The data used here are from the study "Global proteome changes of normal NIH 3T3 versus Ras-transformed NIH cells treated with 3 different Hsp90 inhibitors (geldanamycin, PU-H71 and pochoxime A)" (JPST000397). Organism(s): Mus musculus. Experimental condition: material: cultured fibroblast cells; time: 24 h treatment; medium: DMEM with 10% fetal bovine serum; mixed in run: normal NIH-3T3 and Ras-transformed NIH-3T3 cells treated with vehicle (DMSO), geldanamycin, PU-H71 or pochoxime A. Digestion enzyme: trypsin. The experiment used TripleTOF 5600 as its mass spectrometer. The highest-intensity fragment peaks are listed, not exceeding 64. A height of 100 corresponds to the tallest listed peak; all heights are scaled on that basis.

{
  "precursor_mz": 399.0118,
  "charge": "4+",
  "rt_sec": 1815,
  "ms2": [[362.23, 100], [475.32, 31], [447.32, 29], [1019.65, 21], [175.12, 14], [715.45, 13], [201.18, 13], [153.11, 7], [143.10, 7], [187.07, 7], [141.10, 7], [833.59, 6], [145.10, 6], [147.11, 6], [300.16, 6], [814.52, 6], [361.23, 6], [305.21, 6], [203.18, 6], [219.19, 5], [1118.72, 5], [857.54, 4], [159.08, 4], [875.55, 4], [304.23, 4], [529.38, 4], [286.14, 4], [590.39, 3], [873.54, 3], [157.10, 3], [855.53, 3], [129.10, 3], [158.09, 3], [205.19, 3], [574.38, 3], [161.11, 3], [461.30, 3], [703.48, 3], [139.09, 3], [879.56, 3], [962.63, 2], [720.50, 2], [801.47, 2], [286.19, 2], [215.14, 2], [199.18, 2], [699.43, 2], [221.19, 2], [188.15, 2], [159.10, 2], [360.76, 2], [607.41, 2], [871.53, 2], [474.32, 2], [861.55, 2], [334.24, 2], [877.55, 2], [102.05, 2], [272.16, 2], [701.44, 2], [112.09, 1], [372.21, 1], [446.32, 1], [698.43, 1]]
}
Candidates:
- [iTRAQ8plex]-GLVGEIIK[iTRAQ8plex]R [0.99]
Elemental formula: C58[13C]14H129N19[15N]2O18
Calculated mass: 1592.0235 Da
Precursor error: -3.4 ppm
Intensity explained: 64%
Backbone bonds with an ion: 8 of 8
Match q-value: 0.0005
Observed mass: 1592.018 Da
Labelled peaks: Imm-E 102.05, Imm-R-17 112.09, int. VG-28 129.10, int. VG 157.10, y1-17 158.09, int. GE-28 159.08, y1 175.12, int. GE 187.07, int. VGE 286.14, int. GEI 300.16, a1 334.24, y3(2+) 360.76, b1 362.23, a2 447.32, b2 475.32, b3 574.38, y2-17 590.39, y2 607.41, b8-17(2+) 701.44, y3-17 703.48, y3 720.50, y4 833.59, b6-18 855.53, b6 873.54, y5 962.63, y6 1019.65, y7 1118.72